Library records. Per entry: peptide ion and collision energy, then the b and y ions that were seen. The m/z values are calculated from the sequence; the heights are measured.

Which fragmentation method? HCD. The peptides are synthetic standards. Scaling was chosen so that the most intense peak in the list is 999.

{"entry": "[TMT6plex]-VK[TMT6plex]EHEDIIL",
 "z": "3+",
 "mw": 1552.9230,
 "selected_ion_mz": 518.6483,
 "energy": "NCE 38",
 "mz": [132.102,245.186,408.273,476.803,541.324,598.837,655.379],
 "intensity": [20,30,70,100,50,999,100],
 "annotation": ["y(1)","y(2)","b(3)++","b(4)++","b(5)++","b(6)++","b(7)++"]}

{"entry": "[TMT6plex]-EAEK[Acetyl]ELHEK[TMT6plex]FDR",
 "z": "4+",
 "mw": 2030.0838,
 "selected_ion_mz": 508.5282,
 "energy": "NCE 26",
 "mz": [175.119,354.196,359.213,365.203,391.891,397.740,429.724,430.250,462.261,491.607,530.790,532.300,554.795,558.300,559.292,581.322,587.333,619.665,651.854,729.398,858.441,971.525],
 "intensity": [270,210,30,160,240,80,60,90,390,260,999,90,70,80,220,40,460,639,270,90,280,60],
 "annotation": ["y(1)","y(6)+++","b(1)","b(4)++","y(7)+++","y(4)++","b(5)++","b(2)","y(5)++","y(9)+++","y(6)++","b(9)+++","b(7)++","y(11)+++","b(3)","b(10)+++","y(7)++","b(11)+++","y(8)++","b(4)","b(5)","b(6)"]}

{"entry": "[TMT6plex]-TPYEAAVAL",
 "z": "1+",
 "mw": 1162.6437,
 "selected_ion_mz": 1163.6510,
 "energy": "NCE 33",
 "mz": [331.218,573.324,591.334,720.377,791.414,833.440,862.451,961.519,1032.556],
 "intensity": [779,10,180,609,599,60,999,609,280],
 "annotation": ["b(1)","y(6)","b(3)","b(4)","b(5)","y(8)","b(6)","b(7)","b(8)"]}

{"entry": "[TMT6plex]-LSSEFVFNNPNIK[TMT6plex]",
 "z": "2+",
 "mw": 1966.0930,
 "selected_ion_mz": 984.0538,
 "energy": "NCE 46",
 "mz": [343.254,376.276,430.286,489.360,517.318,603.403,646.361,700.456,793.429,814.498,892.498,1039.566,1153.609],
 "intensity": [470,400,340,120,300,50,999,210,559,10,190,40,30],
 "annotation": ["b(1)","y(1)","b(2)","y(2)","b(3)","y(3)","b(4)","y(4)","b(5)","y(5)","b(6)","b(7)","b(8)"]}

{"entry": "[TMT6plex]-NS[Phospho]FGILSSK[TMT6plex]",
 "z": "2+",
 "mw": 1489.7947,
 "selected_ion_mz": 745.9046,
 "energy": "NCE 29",
 "mz": [344.213,376.276,463.308,511.211,550.340,658.280,663.424,715.301,776.508,828.385,833.529,941.469,980.598,1028.502],
 "intensity": [709,619,480,529,839,50,999,180,220,380,639,210,839,20],
 "annotation": ["b(1)","y(1)","y(2)","b(2)","y(3)","b(3)","y(4)","b(4)","y(5)","b(5)","y(6)","b(6)","y(7)","b(7)"]}